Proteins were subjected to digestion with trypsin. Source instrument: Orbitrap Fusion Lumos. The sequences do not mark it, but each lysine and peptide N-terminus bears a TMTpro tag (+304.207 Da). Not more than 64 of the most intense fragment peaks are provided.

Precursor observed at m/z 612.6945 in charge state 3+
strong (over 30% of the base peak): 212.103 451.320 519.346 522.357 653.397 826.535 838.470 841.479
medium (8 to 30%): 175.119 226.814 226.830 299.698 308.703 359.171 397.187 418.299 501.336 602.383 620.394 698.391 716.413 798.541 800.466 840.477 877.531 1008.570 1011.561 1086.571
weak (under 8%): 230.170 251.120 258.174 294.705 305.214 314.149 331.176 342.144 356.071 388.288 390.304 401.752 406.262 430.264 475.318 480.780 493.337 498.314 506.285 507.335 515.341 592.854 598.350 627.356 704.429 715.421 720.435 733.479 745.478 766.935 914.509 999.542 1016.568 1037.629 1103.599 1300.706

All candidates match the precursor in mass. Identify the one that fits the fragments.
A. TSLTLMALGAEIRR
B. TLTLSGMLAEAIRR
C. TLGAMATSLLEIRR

B fits best. Counting the matched b and y ions gives 3 for A, 12 for B and 3 for C.

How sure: 0.99
Identified fragments: 175.119 is y1, 258.174 is y4^2, 305.214 is cleaved tag, 406.262 is b1, 498.314 is y4-NH3, 501.336 is b2-H2O, 515.341 is y4, 519.346 is b2, 602.383 is b3-H2O, 620.394 is b3, 627.356 is y5-NH3, 698.391 is y6-NH3, 715.421 is y6, 733.479 is b4, 877.531 is b6, 999.542 is y9-NH3, 1008.570 is b7, 1016.568 is y9, 1086.571 is y10-NH3, 1103.599 is y10, 1300.706 is y12-NH3